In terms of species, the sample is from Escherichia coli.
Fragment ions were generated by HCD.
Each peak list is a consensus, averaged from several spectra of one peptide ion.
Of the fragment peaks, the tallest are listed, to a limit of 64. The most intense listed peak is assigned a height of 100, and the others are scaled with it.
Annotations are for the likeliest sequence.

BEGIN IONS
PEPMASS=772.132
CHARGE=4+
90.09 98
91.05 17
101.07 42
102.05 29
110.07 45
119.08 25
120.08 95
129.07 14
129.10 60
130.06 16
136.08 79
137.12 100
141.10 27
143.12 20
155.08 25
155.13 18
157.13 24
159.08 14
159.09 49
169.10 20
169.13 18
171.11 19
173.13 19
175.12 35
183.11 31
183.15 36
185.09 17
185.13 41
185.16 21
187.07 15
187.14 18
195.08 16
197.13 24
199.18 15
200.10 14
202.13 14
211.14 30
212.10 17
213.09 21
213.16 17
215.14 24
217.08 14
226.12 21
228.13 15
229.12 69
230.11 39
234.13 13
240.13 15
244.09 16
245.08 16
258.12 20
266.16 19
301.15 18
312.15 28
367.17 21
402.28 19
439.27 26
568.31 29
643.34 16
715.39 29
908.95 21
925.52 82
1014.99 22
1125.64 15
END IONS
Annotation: 102.05 = E immonium, 110.07 = H immonium, 136.08 = Y immonium, 175.12 = y1, 402.28 = y3, 908.95 = y16++
Top candidate: DGVTETEVLLPDGASEHDYSLRPSDVKR
Chance of being right: 60%
Competing matches: another sequence or form (40%)